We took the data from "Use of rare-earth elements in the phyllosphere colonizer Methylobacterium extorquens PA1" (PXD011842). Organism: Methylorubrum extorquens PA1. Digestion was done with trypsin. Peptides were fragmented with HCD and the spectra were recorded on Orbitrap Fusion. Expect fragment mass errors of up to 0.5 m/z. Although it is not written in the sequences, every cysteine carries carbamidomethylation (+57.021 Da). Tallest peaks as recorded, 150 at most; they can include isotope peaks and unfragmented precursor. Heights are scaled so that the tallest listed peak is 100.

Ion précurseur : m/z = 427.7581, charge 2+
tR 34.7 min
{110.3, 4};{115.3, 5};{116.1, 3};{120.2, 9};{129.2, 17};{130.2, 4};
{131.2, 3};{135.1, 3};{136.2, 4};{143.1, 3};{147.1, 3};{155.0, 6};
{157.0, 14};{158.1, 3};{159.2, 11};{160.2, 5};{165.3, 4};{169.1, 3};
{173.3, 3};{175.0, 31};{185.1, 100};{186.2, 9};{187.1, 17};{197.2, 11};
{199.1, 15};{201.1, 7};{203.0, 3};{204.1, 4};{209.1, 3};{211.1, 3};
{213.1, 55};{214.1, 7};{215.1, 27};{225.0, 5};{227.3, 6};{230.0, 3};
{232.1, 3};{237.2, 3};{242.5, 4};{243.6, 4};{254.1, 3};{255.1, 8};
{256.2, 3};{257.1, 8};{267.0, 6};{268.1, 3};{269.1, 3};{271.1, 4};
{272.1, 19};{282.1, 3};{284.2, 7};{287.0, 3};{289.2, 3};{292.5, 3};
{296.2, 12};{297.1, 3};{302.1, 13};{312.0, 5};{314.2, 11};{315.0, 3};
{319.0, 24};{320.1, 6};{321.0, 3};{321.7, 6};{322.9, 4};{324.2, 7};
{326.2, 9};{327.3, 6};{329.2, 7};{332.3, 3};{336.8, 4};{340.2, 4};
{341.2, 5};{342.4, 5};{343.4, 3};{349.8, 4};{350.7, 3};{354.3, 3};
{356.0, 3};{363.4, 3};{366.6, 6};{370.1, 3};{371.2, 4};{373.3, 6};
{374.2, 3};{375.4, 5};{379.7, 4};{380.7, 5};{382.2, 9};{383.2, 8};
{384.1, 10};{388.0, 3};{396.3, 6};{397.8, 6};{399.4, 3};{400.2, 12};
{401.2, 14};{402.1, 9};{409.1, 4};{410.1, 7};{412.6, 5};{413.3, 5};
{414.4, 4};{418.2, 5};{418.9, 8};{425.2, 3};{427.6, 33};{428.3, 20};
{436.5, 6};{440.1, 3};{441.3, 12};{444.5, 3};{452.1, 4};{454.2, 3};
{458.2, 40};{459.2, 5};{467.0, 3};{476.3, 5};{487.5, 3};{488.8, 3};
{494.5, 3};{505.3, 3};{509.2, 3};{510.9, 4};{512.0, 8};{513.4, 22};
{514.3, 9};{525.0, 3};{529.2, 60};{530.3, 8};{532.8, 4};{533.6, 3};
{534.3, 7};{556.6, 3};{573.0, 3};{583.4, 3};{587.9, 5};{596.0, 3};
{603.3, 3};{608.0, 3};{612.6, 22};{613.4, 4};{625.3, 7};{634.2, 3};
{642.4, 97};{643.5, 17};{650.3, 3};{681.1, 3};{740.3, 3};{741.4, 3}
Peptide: LVLAGPER
ID confidence: very strong
Modified residues: none; Formula: C38H67N11O11; Theoretical neutral mass: 853.5022 Da; Matched intensity: 36%; Cleavages seen: 5 of 7; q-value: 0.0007; Neutral mass: 853.502 Da; Residues the ladder does not order: L1-V2, P6-E7
Marked peaks:
| m/z | ion |
|---|---|
| 185.1 | a2 |
| 642.4 | y6 |
| 529.2 | y5 |
| 213.1 | b2 |
| 458.2 | y4 |
| 175.0 | y1 |
| 643.5 | y6 13C |
| 401.2 | y3 |
| 157.0 | y1-H2O |
| 384.1 | y3-NH3 |
| 326.2 | b3 |
| 530.3 | y5 13C |
| 459.2 | y4 13C |